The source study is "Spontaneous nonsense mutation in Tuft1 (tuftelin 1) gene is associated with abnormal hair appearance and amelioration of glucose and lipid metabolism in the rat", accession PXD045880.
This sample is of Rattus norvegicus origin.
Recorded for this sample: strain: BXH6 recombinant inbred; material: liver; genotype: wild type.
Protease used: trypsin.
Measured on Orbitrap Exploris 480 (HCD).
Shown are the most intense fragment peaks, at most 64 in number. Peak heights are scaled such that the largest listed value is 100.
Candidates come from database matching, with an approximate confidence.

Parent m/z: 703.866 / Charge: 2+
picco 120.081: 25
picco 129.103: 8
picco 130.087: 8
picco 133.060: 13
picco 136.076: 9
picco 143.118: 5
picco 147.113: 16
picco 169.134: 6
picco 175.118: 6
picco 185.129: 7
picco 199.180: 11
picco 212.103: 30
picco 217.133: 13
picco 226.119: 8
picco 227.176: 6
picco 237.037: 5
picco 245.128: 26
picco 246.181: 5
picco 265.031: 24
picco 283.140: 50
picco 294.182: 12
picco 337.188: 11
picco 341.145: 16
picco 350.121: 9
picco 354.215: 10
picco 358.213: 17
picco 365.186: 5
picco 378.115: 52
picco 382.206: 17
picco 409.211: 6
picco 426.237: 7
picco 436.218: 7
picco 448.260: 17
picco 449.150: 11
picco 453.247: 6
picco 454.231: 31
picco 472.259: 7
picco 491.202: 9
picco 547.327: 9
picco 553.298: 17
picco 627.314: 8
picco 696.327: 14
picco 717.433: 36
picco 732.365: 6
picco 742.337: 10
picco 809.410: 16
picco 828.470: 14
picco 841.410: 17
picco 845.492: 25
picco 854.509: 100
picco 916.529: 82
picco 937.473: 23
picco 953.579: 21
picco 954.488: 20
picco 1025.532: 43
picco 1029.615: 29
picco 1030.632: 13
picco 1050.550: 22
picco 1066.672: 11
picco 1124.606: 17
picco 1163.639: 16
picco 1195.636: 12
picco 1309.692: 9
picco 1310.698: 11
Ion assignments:
* 129.10 = y1-H2O
* 130.09 = y1-NH3
* 147.11 = y1
* 237.04 = a2
* 246.18 = y2
* 265.03 = b2
* 350.12 = a3
* 378.12 = b3
* 448.26 = y4
* 491.20 = b4
* 547.33 = y5
* 717.43 = y7
* 828.47 = y8-NH3
* 845.49 = y8
* 916.53 = y9
* 1029.62 = y10
Ranking:
1. C[Methylthio]DIIAQGIVMAVK (prob. 0.99)
PTMs: methylthio (MMTS) blocking on C1; Matched intensity: 31%; Cleavages seen: 9 of 12; Protein match: Succinate--CoA ligase [ADP-forming] subunit beta, mitochondrial (Sucla2, A0A8I6A1U8); Residues: 372-384; Taxon: Rattus norvegicus; Precursor neutral mass: 1405.717 Da; Order not shown by the fragments: C1-D2, G7-I8, M10-A11
Likely interfering peptide: DPQLVPVLIDAAR (2+, m/z 703.91): y1 175.12, b3 341.15, b4 454.23, b5 553.30, y8 854.51, y9 953.58